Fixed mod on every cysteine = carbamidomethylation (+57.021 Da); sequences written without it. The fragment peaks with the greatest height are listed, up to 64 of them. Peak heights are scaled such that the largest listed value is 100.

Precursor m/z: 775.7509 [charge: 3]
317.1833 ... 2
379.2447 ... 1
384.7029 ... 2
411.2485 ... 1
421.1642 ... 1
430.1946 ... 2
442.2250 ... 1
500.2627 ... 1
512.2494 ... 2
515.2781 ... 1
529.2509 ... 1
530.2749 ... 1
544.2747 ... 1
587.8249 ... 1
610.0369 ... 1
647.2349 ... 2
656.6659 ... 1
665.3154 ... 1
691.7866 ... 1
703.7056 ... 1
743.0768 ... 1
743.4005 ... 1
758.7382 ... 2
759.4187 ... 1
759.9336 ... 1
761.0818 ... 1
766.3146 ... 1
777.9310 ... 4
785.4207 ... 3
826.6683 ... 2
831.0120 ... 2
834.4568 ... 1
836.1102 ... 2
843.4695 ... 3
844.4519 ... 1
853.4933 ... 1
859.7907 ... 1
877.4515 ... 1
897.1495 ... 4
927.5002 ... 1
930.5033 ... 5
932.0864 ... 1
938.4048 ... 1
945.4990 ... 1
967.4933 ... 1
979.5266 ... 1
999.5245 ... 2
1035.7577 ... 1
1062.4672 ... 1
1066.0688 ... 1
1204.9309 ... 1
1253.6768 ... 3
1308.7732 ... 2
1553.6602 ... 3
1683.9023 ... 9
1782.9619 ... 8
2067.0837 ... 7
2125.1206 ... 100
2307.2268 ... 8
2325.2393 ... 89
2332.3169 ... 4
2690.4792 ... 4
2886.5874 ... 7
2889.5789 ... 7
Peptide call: TVGGDLVEKVDLIDKFEHPK[hydroxyisobutyryl] [less likely] or TVGGDLVEK[hydroxyisobutyryl]VDLIDKFEHPK [less likely]
Positional isomers that this scan does not fully resolve.
Neutral mass: 2324.231 Da
What each peak is (best match): 777.93 is y12++; 1683.90 is y13+; 1782.96 is y14+; 2125.12 is y18+; 430.19 is b5+; 2325.24 is precursor+

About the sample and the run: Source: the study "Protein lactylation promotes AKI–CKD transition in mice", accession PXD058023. Sampled organism(s): Mus musculus. The sample: material: kidney. Proteolysis: trypsin. Data were collected on timsTOF Pro. Fragment m/z values are singly charged equivalents where a charge could be assigned, and as recorded otherwise.